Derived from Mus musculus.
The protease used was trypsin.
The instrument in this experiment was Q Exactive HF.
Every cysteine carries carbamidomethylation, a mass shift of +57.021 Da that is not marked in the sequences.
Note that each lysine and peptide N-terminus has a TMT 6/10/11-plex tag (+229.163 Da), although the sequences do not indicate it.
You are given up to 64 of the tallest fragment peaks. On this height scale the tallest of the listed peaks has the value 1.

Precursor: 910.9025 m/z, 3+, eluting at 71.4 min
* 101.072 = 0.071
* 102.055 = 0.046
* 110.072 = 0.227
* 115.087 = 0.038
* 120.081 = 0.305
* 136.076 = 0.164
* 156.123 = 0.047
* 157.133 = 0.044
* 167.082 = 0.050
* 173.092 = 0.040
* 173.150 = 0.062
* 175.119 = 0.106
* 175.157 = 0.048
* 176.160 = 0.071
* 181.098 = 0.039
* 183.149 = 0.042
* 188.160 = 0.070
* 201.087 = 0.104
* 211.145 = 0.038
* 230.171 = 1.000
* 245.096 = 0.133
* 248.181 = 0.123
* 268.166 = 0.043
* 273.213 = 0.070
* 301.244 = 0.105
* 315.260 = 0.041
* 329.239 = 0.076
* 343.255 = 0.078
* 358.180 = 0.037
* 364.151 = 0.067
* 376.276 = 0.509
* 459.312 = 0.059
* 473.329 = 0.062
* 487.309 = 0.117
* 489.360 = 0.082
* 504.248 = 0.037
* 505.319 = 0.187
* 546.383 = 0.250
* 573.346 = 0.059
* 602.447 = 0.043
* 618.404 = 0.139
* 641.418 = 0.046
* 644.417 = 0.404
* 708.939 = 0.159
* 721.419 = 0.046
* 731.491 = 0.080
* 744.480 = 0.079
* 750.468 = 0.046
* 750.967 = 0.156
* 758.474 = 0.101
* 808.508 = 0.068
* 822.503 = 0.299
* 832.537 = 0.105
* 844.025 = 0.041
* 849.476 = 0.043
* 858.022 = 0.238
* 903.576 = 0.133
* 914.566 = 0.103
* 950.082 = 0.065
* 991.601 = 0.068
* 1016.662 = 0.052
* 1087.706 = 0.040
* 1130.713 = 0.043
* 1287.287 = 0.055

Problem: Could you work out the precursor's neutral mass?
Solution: Neutral mass: 2729.686 Da; formula: (m/z − 1.00728) × 3.

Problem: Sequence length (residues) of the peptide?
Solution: Length: 16 residues.

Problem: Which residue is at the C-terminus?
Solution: Lysine (K).

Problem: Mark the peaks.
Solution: 376.28 is y1+ +K, 505.32 is y2+ +E, 618.40 is y3+ +I, 731.49 is y4+ +L, 832.54 is y5+ +T, 903.58 is y6+ +A, 1016.66 is y7+ +I, 329.24 is b1+ +V, 644.42 is b5++, 708.94 is b6++ +E, 758.47 is b7++ +V, 822.50 is b8++ +Q, 858.02 is b9++ +A, 914.57 is b10++ +I, 950.08 is b11++ +A, 487.31 is y2-H2O+, 991.60 is b12-H2O++, 301.24 is a1+, 173.09 is int. AT, 101.07 is Q immonium, 102.06 is E immonium, 230.17 is cleaved tag

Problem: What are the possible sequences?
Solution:
1. VKKEDEVQAIATLIEK (very strong, 99%)

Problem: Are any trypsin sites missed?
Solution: Missed after K2 and K3; count 2.